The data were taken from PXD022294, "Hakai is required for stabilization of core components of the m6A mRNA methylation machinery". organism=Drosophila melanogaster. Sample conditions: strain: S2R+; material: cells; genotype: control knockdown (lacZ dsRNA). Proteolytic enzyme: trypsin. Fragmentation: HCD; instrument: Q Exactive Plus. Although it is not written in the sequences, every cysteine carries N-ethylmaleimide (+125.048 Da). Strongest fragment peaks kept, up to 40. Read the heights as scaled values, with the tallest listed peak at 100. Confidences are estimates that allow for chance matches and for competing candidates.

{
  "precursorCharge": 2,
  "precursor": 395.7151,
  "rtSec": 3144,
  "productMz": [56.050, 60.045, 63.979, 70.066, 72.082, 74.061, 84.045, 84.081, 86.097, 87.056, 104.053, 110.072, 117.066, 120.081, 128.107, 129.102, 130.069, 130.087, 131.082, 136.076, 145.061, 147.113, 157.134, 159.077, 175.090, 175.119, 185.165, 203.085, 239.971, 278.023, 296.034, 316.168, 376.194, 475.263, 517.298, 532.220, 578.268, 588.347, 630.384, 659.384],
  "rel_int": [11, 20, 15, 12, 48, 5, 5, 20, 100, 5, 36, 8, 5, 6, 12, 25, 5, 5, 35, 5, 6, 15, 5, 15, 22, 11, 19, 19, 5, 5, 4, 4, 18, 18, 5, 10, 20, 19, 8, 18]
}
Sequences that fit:
  MALVNSR (99%)
Molecular formula: C32H59N11O10S; Monoisotopic mass: 789.4167 Da; Matched intensity: 54%; Bonds covered: 5 of 6; From protein: BetaH spectrin (kst, Q99140); Location: 744-750; Organism: Drosophila melanogaster; Residues whose order the peaks leave open: N5-S6
Interpreted peaks: 60.045 -> imm S, 72.082 -> imm V, 86.097 -> imm L/I, 87.056 -> imm N, 104.053 -> imm M, 175.090 -> a2, 175.119 -> y1, 203.085 -> b2, 316.168 -> b3, 376.194 -> y3, 475.263 -> y4, 588.347 -> y5, 659.384 -> y6